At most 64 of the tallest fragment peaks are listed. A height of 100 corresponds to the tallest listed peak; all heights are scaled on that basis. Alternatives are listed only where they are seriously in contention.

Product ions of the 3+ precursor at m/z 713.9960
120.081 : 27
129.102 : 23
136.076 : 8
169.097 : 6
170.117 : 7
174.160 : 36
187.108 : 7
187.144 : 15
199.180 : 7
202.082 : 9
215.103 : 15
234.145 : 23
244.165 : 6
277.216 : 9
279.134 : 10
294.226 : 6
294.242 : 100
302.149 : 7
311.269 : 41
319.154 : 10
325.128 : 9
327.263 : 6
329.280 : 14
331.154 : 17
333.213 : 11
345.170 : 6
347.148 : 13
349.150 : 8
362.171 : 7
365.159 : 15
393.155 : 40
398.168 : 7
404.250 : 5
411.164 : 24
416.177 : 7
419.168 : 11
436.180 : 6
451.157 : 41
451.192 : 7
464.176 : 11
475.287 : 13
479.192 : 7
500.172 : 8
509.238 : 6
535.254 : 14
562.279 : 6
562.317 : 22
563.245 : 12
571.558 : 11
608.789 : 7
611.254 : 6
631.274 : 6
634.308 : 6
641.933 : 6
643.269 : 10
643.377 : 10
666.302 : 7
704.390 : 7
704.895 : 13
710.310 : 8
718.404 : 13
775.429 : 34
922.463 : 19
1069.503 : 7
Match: VDSNFFVDFM(+15.99)M(+15.99)GGVSAAVSK (confidence 99%)
Modifications: oxidation on M10 and oxidation on M11 | Elemental formula: C94H142N22O31S2 | Precursor error: +0.4 ppm | Share of listed intensity explained: 36% | Source protein: ADP/ATP translocase (PET9, Q5A516) | Taxon: Candida albicans | Observed mass: 2138.966 Da | Order not shown by the fragments: V1-D2, S3-N4, G13-V14, S19-K20
Peak labels: {"775.429": "y9", "120.081": "imm(F)", "129.102": "y1-H2O", "234.145": "y2", "562.317": "y6", "922.463": "y10", "215.103": "b2", "535.254": "y11++", "718.404": "y8", "475.287": "y5", "563.245": "b5", "333.213": "y3", "464.176": "int DSNF", "643.377": "y7-H2O", "349.150": "int SNF", "710.310": "b6", "666.302": "y13++", "416.177": "b4", "362.171": "int FVD", "187.108": "a2", "608.789": "y12++", "398.168": "b4-H2O", "1069.503": "y11", "509.238": "int FFVD", "404.250": "y4"}

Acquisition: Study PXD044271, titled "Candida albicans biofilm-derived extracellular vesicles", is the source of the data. Organism: Candida albicans. Conditions of this sample: strain: SC5314; material: biofilm-derived extracellular vesicles; medium: RPMI 1640 with HEPES; time: 48 h biofilm growth. Protease for the digest: trypsin. Analysis was carried out on Q Exactive HF.